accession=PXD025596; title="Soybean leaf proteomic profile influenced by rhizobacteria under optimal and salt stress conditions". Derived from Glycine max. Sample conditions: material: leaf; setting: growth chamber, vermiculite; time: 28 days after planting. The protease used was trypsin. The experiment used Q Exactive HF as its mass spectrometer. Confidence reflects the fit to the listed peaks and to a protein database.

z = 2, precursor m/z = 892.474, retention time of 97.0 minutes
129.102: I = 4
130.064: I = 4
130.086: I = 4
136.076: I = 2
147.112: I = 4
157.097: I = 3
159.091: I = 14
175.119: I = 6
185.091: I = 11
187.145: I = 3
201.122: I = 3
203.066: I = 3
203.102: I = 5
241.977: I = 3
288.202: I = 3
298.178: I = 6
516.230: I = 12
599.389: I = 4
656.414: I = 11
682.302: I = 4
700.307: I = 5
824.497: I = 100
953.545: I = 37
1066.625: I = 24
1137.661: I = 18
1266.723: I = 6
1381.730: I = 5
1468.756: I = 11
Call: TTLSDEALEPAGPTLIR
Reliability: 99%
Calculated monoisotopic mass: 1782.9363 Da | Protein: Thioredoxin domain-containing protein (LOC100795843, I1NBR0) | Location: 267-283 | Species: Glycine max | Observed mass: 1782.933 Da
Fragment matches: 175.119 y1, 288.202 y2, 599.389 y5, 656.414 y6, 824.497 y8, 953.545 y9, 1066.625 y10, 1137.661 y11, 1266.723 y12, 1381.730 y13, 1468.756 y14, 203.102 b2, 185.091 b2-H2O, 298.178 b3-H2O, 700.307 b7-H2O, 201.122 internal LS, 203.066 internal SD